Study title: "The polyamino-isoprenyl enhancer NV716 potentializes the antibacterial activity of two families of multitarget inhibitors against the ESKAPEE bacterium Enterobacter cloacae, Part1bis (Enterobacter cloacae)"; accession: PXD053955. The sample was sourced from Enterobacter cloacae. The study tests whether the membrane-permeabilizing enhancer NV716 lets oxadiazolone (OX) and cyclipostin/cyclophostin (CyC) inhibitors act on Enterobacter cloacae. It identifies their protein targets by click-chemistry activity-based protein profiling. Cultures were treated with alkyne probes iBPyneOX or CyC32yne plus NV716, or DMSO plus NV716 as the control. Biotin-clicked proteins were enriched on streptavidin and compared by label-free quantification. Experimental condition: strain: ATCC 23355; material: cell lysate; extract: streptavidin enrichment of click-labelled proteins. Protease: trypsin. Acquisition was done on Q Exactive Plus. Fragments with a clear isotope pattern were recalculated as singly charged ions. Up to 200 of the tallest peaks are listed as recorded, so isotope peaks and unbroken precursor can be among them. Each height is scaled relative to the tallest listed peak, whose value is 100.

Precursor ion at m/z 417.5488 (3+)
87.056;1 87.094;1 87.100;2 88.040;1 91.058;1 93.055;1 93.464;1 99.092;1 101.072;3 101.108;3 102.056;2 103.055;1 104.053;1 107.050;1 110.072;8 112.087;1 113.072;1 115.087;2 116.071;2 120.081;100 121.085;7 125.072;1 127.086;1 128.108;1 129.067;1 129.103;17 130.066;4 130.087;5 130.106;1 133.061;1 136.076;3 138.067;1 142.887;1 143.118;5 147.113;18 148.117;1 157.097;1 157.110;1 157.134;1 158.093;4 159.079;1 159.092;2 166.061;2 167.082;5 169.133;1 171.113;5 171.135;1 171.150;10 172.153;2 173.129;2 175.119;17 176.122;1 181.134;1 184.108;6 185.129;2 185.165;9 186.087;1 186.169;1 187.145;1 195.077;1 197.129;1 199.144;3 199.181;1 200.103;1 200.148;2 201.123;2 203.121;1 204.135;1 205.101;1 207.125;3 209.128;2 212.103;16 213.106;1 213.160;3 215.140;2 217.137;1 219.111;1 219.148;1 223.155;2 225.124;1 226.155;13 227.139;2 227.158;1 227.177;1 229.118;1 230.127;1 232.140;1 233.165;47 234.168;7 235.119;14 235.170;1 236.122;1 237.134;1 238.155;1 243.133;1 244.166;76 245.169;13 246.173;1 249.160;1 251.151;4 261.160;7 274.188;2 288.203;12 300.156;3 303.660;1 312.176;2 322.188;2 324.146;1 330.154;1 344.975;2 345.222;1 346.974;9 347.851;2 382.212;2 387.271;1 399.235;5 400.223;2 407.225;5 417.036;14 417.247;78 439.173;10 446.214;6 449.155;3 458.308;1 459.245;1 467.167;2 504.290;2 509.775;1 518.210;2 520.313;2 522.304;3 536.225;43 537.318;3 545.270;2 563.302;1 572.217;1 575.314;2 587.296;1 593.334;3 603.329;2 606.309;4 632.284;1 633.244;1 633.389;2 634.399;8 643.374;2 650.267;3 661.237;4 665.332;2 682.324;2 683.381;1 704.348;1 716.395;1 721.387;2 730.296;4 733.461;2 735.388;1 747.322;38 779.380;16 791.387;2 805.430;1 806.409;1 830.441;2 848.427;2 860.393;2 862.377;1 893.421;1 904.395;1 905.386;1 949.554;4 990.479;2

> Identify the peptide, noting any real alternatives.
FLPNPHWDPK
Match confidence: 99%

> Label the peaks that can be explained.
87.056 Imm-N; 88.040 Imm-D; 101.108 Imm-K; 110.072 Imm-H; 120.081 Imm-F; 121.085 Imm-F isotope; 129.103 y1-H2O; 130.087 y1-NH3; 130.106 y1-H2O isotope; 147.113 y1; 148.117 y1 isotope; 159.092 Imm-W; 184.108 internal PN-CO; 207.125 internal PH-CO; 212.103 internal PN; 213.106 internal PN isotope; 226.155 y2-H2O; 227.139 y2-NH3; 227.158 y2-H2O isotope; 233.165 a2; 234.168 a2 isotope; 235.119 internal PH; 235.170 a2 2nd isotope; 236.122 internal PH isotope; 244.166 y2; 245.169 y2 isotope; 246.173 y2 2nd isotope; 261.160 b2; 324.146 internal HW; 439.173 internal HWD; 446.214 internal PNPH; 536.225 internal PHWD; 545.270 y4; 682.324 y5; 747.322 internal PNPHWD; 779.380 y6; 893.421 y7; 990.479 y8

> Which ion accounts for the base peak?
m/z 120.081 is Imm-F: the immonium ion of phenylalanine.

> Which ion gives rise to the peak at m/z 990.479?
What appears at m/z 990.479 is y8, namely the last 8 residues (PNPHWDPK), charge 1+.